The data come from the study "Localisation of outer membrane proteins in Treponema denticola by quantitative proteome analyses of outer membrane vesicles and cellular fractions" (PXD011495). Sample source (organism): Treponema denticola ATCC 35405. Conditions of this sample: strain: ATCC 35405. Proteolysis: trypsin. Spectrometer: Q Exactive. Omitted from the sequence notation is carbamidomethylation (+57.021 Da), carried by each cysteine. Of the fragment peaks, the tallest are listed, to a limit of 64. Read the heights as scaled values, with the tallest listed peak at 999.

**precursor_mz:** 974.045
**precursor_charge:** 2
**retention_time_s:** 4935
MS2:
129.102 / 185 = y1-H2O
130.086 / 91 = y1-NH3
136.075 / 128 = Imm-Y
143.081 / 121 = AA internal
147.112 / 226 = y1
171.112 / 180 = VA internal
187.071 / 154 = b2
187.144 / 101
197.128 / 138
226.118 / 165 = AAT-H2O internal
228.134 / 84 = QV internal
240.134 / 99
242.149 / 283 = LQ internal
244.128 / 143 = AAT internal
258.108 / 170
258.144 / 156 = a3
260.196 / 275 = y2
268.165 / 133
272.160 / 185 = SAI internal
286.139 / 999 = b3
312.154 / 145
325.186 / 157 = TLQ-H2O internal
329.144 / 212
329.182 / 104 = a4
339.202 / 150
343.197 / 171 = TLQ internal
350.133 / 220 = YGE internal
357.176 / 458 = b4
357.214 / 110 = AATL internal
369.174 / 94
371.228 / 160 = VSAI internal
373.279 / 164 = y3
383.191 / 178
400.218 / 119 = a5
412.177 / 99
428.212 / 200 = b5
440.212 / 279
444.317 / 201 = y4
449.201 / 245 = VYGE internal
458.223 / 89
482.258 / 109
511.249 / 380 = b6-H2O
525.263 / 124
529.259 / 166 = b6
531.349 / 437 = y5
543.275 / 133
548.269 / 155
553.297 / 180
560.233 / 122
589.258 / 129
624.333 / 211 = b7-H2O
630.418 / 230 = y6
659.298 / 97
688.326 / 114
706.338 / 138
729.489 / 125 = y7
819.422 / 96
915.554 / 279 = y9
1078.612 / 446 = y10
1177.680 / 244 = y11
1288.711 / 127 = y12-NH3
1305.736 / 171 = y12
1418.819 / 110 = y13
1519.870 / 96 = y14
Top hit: ADVAATLQVYGEVVSAIIK [0.99]
Modifications: none
Monoisotopic mass: 1946.0724 Da
Organism: Treponema denticola
Order not shown by the fragments: A1-D2, G11-E12